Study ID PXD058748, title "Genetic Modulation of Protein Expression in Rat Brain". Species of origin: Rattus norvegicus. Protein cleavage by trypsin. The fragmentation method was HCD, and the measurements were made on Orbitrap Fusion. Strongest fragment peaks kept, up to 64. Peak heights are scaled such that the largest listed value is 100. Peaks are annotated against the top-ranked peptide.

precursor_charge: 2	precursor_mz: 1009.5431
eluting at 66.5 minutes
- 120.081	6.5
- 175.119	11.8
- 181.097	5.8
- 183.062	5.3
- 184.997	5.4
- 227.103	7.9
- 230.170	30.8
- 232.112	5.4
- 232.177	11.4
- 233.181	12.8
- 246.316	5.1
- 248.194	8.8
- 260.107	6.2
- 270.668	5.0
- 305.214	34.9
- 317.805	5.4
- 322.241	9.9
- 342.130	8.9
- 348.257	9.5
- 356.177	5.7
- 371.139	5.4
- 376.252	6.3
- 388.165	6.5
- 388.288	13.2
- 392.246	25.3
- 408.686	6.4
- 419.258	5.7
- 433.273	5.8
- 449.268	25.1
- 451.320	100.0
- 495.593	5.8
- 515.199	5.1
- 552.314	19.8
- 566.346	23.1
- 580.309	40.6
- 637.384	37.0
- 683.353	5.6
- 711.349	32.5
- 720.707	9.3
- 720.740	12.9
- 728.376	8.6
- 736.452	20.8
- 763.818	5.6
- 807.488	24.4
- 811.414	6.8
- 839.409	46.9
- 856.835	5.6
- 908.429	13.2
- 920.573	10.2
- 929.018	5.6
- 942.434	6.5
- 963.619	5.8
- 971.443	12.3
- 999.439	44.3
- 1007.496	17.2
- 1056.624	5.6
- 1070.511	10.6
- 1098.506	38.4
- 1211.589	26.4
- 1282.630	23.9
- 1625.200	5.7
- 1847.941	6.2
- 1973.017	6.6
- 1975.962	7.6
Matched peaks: 451.320 [y1]; 839.409 [b5]; 999.439 [b6]; 580.309 [b3]; 1098.506 [b7]; 637.384 [y3]; 305.214 [whole tag]; 711.349 [b4]; 1211.589 [b8]; 392.246 [b1]; 449.268 [b2]; 807.488 [y5]; 1282.630 [b9]; 566.346 [y2]; 736.452 [y4]; 552.314 [a3]; 971.443 [a6]; 1070.511 [a7]; 920.573 [y6]; 811.414 [a5]; 388.165 [int QC(cam)V]; 260.107 [int MQ]; 683.353 [a4]; 232.112 [int MQ-CO]
Peptide: (tmtpro)-SGMMQC(cam)VIAVADK(tmtpro), 0.99
Chemical formula: C73[13C]14H150N18[15N]4O25S3
Theoretical neutral mass: 2017.0656 Da
Error: +3.0 ppm
Intensity explained: 65%
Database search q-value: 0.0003
Measured neutral mass: 2017.072 Da
Residues the ladder does not order: none